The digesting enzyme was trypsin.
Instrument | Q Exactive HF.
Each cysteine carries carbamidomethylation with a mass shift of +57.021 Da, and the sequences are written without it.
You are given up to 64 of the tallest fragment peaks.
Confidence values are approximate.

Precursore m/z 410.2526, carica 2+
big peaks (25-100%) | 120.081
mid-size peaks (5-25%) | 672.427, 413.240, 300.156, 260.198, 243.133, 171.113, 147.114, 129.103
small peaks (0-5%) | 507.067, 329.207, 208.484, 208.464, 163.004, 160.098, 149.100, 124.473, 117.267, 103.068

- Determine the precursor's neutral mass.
  Neutral mass = 2 × (m/z − 1.00728) = 818.491 Da.

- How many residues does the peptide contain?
  A total of 7 residues.

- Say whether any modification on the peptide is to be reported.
  No, there is none to report.

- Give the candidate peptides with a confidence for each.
  LEGLFLK [0.95]

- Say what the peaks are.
  120.081 is imm(F), 129.103 is y1-H2O+, 147.114 is y1+, 171.113 is internal GL, 243.133 is b2+, 260.198 is y2+, 300.156 is b3+, 413.240 is b4+

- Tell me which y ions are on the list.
  y1 and y2.

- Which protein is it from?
  Zinc finger protein 148 (ZNF148, Q9UQR1), residues 7 to 13.